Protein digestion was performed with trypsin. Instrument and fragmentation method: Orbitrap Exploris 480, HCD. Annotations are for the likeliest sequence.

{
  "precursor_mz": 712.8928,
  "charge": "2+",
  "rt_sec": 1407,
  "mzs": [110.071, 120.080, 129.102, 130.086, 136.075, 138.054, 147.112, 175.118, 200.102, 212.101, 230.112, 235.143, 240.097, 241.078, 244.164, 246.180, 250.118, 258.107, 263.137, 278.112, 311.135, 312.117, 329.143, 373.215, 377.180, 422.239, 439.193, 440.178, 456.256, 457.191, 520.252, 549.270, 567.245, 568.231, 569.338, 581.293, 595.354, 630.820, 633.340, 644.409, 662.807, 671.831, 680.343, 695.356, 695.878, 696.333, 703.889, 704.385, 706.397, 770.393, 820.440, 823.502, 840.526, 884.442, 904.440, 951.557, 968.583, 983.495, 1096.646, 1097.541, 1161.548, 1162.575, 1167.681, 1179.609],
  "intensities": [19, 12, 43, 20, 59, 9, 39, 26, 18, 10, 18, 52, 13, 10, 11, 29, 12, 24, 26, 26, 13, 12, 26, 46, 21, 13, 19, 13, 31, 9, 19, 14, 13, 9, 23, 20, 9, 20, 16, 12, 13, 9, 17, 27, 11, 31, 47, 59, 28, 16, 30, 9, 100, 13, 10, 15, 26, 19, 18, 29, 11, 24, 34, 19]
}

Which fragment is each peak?
147.112 (y1), 246.180 (y2), 644.409 (y5), 840.526 (y7), 968.583 (y8), 1096.646 (y9), 1167.681 (y10), 258.107 (b2), 329.143 (b3), 1179.609 (b10), 129.102 (y1-H2O), 130.086 (y1-NH3), 823.502 (y7-NH3), 951.557 (y8-NH3), 240.097 (b2-H2O), 241.078 (b2-NH3), 311.135 (b3-H2O), 312.117 (b3-NH3), 439.193 (b4-H2O), 440.178 (b4-NH3), 567.245 (b5-H2O), 568.231 (b5-NH3), 1162.575 (b10-NH3), 230.112 (a2), 703.889 (p-H2O²⁺), 704.385 (p-NH3²⁺), 200.102 (AQ internal), 595.354 (PVRIE internal)

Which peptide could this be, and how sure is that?
QEAQQPVRIEVK
P(correct): 99%

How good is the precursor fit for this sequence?
Expected m/z 712.8964; deviation -5.1 ppm.

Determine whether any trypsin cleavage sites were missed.
1, located after R8.

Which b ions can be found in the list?
b2, b3 and b10.

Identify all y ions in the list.
y1, y2, y5, y7, y8, y9 and y10.